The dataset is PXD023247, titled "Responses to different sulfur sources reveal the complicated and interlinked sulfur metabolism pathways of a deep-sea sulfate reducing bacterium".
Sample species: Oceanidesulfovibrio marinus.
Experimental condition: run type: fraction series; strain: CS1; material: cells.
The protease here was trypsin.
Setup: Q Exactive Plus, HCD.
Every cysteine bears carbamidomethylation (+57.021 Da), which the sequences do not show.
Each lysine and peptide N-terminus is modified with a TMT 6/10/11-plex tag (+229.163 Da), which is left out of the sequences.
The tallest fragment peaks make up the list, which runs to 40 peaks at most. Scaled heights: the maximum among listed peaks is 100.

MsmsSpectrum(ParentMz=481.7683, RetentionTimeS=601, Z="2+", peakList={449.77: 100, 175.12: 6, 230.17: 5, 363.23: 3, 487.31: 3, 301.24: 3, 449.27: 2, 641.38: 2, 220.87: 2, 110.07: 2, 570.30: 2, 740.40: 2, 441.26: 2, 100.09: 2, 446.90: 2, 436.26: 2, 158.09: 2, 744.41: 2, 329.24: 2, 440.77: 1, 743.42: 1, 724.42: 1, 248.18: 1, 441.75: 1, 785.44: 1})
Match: VASPGM[Oxidation]R - fairly confident
Theoretical neutral mass: 961.5218 Da | Precursor mass error: +0.3 ppm | Bonds covered: 4 of 6
Fragment matches:
- 175.12: y1
- 329.24: b1
- 487.31: b3
- 641.38: b5
- 158.09: y1-NH3
- 570.30: y6-CH4SO
- 724.42: b6-CH4SO
- 301.24: a1
- 449.77: p-CH4SO++
- 230.17: cleaved tag